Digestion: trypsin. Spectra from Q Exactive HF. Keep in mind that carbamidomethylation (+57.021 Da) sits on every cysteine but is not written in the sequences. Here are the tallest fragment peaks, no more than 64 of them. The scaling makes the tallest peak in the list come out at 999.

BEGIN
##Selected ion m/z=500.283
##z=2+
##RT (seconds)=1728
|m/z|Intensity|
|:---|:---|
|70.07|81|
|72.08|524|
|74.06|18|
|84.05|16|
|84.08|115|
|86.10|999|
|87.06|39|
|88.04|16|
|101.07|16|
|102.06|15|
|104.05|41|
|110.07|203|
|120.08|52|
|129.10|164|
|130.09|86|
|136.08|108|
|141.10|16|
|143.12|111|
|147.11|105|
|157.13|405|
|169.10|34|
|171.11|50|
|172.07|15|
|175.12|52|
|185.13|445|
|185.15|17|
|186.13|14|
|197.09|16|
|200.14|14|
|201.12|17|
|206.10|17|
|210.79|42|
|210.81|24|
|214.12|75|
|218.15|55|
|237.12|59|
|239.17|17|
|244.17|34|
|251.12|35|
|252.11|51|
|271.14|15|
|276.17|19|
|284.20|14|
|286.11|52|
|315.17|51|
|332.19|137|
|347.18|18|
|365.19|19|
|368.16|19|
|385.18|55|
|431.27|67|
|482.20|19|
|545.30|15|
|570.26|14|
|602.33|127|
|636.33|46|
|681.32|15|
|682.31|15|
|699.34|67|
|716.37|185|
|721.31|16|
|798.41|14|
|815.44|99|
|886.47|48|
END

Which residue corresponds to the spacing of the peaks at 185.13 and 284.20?
The gap comes to 99.07. The residue that fits is valine (V), residue mass 99.07.

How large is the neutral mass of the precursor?
A neutral mass of 998.551 Da follows from (m/z − 1.00728) × 2.

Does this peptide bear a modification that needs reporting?
Modifications to report: none.

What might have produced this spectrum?
1. IAVNGNVNAK 0.99

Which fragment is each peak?
72.08 immonium V
84.08 immonium K-NH3
86.10 immonium L/I
87.06 immonium N
129.10 y1-H2O
130.09 y1-NH3
143.12 internal-AV-CO
147.11 y1
157.13 a2
171.11 internal-AV
172.07 internal-NG
185.13 b2
200.14 y2-H2O
201.12 y2-NH3
214.12 internal-VN
218.15 y2
271.14 internal-VNG
284.20 b3
286.11 internal-NGN
315.17 y3-NH3
332.19 y3
385.18 internal-VNGN
431.27 y4
545.30 y5
602.33 y6
699.34 y7-NH3
716.37 y7
798.41 y8-NH3
815.44 y8
886.47 y9